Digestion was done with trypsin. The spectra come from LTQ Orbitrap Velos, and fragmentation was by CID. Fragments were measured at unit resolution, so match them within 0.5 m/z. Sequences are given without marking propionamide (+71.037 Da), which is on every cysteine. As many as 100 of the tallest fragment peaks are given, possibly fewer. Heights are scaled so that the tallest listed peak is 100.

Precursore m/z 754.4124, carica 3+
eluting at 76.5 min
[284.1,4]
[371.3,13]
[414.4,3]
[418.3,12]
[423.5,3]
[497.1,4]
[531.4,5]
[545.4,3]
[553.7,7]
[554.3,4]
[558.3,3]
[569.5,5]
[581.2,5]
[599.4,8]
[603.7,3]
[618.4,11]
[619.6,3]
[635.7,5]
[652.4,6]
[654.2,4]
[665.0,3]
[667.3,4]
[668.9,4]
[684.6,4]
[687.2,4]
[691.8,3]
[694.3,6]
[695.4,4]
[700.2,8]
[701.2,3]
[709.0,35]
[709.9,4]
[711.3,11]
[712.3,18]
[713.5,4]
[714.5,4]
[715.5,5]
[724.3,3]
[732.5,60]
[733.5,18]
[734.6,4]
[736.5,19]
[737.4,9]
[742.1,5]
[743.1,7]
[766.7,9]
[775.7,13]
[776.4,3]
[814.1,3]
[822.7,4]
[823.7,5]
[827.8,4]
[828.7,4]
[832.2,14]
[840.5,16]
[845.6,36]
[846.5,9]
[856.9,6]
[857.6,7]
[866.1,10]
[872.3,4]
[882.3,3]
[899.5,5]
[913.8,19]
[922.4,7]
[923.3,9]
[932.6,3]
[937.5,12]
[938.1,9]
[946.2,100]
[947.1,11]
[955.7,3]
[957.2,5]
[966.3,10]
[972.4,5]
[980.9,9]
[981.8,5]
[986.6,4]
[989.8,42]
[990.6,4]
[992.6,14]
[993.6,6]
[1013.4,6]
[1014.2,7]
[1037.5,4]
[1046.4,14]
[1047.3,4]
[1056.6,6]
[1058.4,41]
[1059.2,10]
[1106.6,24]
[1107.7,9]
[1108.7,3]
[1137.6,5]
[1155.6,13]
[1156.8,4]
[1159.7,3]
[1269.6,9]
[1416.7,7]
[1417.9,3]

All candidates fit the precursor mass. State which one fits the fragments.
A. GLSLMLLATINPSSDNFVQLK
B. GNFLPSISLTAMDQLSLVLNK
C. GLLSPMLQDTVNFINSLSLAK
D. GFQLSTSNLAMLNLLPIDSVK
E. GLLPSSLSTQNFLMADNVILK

C, GLLSPMLQDTVNFINSLSLAK.

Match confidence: very high
Assigned peaks: 371.3 b4; 418.3 y4; 531.4 y5; 599.4 b6; 618.4 y6; 619.6 y6 isotope; 709.0 b13++; 711.3 y13++; 712.3 b7; 713.5 b7 isotope; 732.5 y7; 733.5 y7 isotope; 766.7 y14-H2O++; 775.7 y14++; 832.2 y15++; 840.5 b8; 845.6 y8; 846.5 y8 isotope; 866.1 b16++; 913.8 b17-H2O++; 946.2 y17++; 955.7 b9; 966.3 b18++; 989.8 y18++; 992.6 y9; 993.6 y9 isotope; 1046.4 y19++; 1056.6 b10; 1058.4 b20++; 1106.6 y10; 1107.7 y10 isotope; 1137.6 b11-H2O; 1155.6 b11; 1269.6 b12; 1416.7 b13